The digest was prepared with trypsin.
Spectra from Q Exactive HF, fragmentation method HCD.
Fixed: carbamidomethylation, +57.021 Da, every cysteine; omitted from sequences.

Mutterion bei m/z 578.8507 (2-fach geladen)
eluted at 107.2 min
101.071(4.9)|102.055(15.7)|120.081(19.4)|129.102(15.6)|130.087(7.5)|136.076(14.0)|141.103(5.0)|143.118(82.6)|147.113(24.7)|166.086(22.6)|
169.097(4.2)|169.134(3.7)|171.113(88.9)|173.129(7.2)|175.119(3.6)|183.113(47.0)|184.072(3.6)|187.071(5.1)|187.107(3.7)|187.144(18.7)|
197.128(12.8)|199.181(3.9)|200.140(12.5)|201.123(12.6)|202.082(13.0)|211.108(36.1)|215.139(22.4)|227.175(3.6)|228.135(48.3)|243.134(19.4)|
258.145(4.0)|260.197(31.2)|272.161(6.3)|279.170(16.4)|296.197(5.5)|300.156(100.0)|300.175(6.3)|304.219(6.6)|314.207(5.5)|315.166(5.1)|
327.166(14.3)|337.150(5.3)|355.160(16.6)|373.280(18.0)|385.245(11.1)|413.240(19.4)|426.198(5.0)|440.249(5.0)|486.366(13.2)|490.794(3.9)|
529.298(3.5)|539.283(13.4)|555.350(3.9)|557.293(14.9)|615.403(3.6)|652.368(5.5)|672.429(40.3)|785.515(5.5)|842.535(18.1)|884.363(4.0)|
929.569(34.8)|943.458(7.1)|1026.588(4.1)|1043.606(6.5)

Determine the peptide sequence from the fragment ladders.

Precursor neutral mass is 1155.687 Da (m/z 578.8507, charge state 2+).

With water plus a proton (19.018) as the starting point, the y ladder from the C-terminus reads:
y1 147.113: +128.095 = K
y2 260.197: +113.084 = L/I
y3 373.280: +113.083 = L/I
y4 486.366: +113.086 = L/I
y5 615.403: +129.037 = maybe E
y6 672.429: +57.026 = G
y7 785.515: +113.086 = L/I
y8 842.535: +57.020 = G
y9 929.569: +87.034 = S
y10 1043.606: +114.037 = N
From: last y ion; to: whole peptide (MH+); difference: 113.09 = L/I

For the b series, read from the N-terminus and start from a proton (1.007):
b2 228.135: +227.128 = a gap (could be A + R, or L/I + N, or Q + V, in either order)
b3 315.166: +87.031 = S

Putting the steps together: LNSGLG<129.037>LLLK. This is not a full sequence. L stands for leucine or isoleucine, which have the same mass.

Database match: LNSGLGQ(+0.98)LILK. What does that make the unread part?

Q(+0.98) weighs 129.043, for the gap of 129.037.
Total: 1155.686 Da calculated, 1155.687 Da from the precursor.

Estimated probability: 99%
Peak identities: 300.156: int. LGQ(+0.98) | 228.135: b2 | 672.429: y6 | 211.108: b2-17 | 929.569: y9 | 260.197: y2 | 147.113: y1 | 413.240: int. LGQ(+0.98)L | 842.535: y8 | 373.280: y3 | 355.160: b4-17 | 129.102: y1-18 | 486.366: y4 | 200.140: a2 | 130.087: y1-17 | 1043.606: y10 | 785.515: y7 | 315.166: b3 | 1026.588: y10-17 | 258.145: int. SGL | 615.403: y5